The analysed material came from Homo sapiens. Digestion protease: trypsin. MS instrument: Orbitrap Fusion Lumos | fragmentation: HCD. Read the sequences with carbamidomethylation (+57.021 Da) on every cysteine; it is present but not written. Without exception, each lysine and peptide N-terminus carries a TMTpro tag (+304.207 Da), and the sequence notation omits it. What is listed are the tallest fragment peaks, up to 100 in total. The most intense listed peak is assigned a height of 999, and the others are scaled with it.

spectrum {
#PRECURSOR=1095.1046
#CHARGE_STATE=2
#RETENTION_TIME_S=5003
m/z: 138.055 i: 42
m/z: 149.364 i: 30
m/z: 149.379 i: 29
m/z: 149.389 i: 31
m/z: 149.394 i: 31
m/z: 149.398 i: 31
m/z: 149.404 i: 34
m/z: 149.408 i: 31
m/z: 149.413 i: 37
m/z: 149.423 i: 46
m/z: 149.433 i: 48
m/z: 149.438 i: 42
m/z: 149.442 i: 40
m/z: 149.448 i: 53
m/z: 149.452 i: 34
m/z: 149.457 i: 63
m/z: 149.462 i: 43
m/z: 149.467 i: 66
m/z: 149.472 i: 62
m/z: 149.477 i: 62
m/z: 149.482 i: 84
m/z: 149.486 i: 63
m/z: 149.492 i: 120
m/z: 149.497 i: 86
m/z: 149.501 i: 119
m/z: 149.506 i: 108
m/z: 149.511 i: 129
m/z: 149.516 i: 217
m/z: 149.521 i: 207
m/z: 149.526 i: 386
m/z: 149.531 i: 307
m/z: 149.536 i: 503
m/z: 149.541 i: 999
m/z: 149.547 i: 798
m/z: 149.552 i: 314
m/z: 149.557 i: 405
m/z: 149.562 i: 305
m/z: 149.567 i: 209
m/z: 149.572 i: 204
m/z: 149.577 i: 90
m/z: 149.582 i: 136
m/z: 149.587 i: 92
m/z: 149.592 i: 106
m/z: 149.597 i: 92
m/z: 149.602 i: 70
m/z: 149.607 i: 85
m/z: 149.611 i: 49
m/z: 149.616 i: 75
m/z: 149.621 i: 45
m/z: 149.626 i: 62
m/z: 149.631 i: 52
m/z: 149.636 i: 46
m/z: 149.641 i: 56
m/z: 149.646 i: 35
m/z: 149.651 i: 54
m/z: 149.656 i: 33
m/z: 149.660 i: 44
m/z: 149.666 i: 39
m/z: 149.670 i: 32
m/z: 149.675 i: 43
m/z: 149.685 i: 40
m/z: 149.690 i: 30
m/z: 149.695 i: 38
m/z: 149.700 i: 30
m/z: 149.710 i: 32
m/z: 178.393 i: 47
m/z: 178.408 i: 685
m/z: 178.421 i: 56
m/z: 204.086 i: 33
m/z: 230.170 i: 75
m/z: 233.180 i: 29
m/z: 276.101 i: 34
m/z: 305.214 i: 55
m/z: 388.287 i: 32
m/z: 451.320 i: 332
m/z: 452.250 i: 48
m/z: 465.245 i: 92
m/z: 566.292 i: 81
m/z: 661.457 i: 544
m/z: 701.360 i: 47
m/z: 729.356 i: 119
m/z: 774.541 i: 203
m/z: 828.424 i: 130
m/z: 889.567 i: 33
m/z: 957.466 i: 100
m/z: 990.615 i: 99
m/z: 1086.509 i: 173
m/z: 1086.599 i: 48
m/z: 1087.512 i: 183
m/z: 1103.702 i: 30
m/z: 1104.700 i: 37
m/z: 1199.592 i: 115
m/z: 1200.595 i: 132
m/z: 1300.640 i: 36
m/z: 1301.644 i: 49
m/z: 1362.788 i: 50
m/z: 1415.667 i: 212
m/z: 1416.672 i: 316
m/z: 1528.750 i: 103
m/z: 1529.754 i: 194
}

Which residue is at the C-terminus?
K, that is, lysine.

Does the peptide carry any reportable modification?
No reportable modification.

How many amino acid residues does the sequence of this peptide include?
13 residues.

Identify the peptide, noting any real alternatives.
CTYVEEITDLPIK
Reliability: 0.99
Not ruled out: none

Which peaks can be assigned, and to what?
305.214 -> cleaved tag, 451.320 -> y1, 465.245 -> b1, 566.292 -> b2, 661.457 -> y3, 701.360 -> a3, 729.356 -> b3, 774.541 -> y4, 828.424 -> b4, 889.567 -> y5, 957.466 -> b5, 990.615 -> y6, 1086.509 -> b6, 1086.599 -> prec-NH3²⁺, 1087.512 -> b6 13C, 1103.702 -> y7, 1104.700 -> y7 13C, 1199.592 -> b7, 1200.595 -> b7 13C, 1300.640 -> b8, 1301.644 -> b8 13C, 1415.667 -> b9, 1416.672 -> b9 13C, 1528.750 -> b10

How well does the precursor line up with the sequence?
A theoretical m/z of 1095.1046 puts the error at 0.0 ppm.

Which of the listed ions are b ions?
b1, b2, b3, b4, b5, b6, b7, b8, b9 and b10.

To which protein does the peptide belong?
26S proteasome non-ATPase regulatory subunit 12 (PSMD12, O00232), residues 109 to 121.

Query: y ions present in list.
y1, y3, y4, y5, y6 and y7.